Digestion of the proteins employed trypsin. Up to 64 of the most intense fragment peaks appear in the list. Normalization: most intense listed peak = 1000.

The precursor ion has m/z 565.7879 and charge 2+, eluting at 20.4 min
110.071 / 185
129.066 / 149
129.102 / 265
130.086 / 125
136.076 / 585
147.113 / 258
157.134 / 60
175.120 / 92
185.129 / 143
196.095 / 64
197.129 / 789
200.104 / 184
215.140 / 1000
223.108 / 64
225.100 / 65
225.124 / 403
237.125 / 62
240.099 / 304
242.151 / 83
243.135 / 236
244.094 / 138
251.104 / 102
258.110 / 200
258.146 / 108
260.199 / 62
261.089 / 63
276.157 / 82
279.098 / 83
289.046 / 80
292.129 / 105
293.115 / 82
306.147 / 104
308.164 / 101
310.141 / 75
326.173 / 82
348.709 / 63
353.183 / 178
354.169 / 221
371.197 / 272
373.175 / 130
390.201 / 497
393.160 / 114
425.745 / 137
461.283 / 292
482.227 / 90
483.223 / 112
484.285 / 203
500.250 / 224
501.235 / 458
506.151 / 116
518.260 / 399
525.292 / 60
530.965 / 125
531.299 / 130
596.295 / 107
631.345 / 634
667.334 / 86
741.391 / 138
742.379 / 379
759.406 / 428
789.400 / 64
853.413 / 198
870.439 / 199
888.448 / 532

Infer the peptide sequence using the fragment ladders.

For precursor m/z 565.7879 and charge 2+: neutral mass 1129.561 Da.

y series, C-terminal residue first, counted from water plus a proton (19.018):
y1 147.113: +128.095 = K
y2 276.157: +129.044 = E
y3 390.201: +114.044 = N
y4 518.260: +128.059 = Q
y5 631.345: +113.085 = L/I
y6 759.406: +128.061 = Q
y7 888.448: +129.042 = E
What remains between the final y ion and the whole peptide (MH+)? 242.12 = perhaps E + L/I, or K + N, or N + Q (order unknown)

Together the steps give <gap 242.12>EQLQNEK, with each open stretch written as its mass. Mass does not tell L from I, so L stands for either.

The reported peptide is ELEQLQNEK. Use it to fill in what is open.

EL accounts for the 242.12 gap (calc. 242.127).
The whole peptide comes to 1129.562 Da, against 1129.561 measured.

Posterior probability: 99%
Assigned peaks:
a2	215.140
y5	631.345
y7	888.448
y3	390.201
y4-NH3	501.235
y6	759.406
b2-H2O	225.124
y4	518.260
y6-NH3	742.379
internal EQ-H2O	240.099
y6-H2O++	371.197
y1-H2O	129.102
y1	147.113
b2	243.135
y4-H2O	500.250
b3-H2O	354.169
internal EQ	258.110
y7-H2O	870.439
internal NE	244.094
y3-NH3	373.175
y1-NH3	130.086
y2-H2O	258.146
b5-NH3	596.295
b4-H2O	482.227
internal QL	242.151
y2	276.157